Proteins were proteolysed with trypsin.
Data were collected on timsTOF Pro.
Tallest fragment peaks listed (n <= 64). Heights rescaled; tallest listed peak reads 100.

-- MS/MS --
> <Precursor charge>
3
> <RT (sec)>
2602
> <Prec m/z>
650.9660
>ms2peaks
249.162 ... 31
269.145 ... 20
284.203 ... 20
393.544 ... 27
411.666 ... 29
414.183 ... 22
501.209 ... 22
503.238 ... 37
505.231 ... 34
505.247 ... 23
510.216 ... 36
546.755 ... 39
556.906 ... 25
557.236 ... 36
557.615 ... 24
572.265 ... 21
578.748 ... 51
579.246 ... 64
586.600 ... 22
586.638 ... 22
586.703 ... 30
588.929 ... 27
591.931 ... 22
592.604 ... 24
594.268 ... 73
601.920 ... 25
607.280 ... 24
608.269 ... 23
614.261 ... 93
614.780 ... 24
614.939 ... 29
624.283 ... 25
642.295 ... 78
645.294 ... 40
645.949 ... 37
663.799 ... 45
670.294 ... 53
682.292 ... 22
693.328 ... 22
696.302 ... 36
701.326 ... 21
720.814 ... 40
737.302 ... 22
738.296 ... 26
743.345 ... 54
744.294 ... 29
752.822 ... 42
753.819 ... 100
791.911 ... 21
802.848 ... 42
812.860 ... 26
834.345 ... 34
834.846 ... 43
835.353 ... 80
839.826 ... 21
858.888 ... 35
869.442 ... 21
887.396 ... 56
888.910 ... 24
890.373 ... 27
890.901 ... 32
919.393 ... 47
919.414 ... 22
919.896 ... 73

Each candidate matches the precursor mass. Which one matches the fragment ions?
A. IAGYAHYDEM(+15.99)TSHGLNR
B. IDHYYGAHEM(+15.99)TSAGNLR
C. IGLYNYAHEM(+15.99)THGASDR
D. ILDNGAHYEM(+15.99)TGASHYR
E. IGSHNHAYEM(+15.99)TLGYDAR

IGLYNYAHEM(+15.99)THGASDR, candidate C. Series b and y, matched ions: 1 for A, 1 for B, 11 for C, 1 for D and 4 for E.

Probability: 99%
Peaks accounted for: 614.261 y11++; 835.353 y14++ 13C2; 642.295 y6; 919.896 y16++ 13C; 579.246 y10++ 13C; 887.396 y16-CH4SO++; 743.345 y7; 578.748 y10++; 919.393 y16++; 834.846 y14++ 13C; 752.822 y13++; 720.814 y13-CH4SO++; 645.294 prec-NH3+++; 510.216 y9++; 858.888 y15-CH4SO++; 834.345 y14++; 505.231 y5; 890.901 y15++; 744.294 y13-NH3++; 890.373 y8; 624.283 y6-H2O; 501.209 y9-H2O++